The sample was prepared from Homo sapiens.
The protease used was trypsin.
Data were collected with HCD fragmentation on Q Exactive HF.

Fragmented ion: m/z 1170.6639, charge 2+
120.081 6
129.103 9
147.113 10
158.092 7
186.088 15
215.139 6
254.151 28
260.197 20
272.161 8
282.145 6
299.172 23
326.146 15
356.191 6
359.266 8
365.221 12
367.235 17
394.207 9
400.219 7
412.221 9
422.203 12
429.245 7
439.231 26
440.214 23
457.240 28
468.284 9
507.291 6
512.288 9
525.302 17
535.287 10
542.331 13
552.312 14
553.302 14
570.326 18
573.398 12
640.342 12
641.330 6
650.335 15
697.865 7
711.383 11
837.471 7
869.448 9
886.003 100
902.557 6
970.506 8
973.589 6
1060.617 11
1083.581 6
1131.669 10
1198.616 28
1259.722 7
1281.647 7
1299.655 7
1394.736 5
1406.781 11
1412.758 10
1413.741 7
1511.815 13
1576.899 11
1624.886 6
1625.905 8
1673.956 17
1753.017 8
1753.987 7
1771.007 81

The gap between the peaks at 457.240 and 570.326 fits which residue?
With a residue mass of 113.084, leucine or isoleucine (L/I) matches the gap of 113.086.

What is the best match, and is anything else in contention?
NALTGLPPGLFQASATLDTLVLK, probability 0.99

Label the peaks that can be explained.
[(886.003, "y17++"), (1771.007, "y17+"), (457.240, "b5+"), (254.151, "int. LTG-H2O"), (439.231, "b5-H2O+"), (440.214, "b5-NH3+"), (299.172, "b3+"), (260.197, "y2+"), (570.326, "b6+"), (1673.956, "y16+"), (186.088, "b2+"), (553.302, "b6-NH3+"), (552.312, "b6-H2O+"), (542.331, "a6+"), (573.398, "y5+"), (365.221, "int. GLPP"), (640.342, "int. PPGLFQ"), (1406.781, "y13+"), (1576.899, "y15+"), (1060.617, "y10+"), (147.113, "y1+"), (1131.669, "y11+"), (512.288, "int. PPGLF"), (129.103, "y1-H2O+"), (359.266, "y3+"), (272.161, "int. LTG"), (158.092, "a2+"), (429.245, "a5+"), (1753.987, "y17-NH3+"), (1259.722, "y12+"), (400.219, "b4+"), (837.471, "y16++"), (215.139, "int. LT"), (120.081, "F immonium"), (282.145, "b3-NH3+"), (973.589, "y9+"), (902.557, "y8+")]

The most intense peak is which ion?
Peak at m/z 886.003, assigned y17++: the last 17 residues (PPGLFQASATLDTLVLK), charge 2+.

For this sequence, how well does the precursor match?
Computed m/z 1170.6623, giving +1.4 ppm error.

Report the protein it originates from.
Leucine-rich alpha-2-glycoprotein (LRG1, P02750), residues 126 to 148.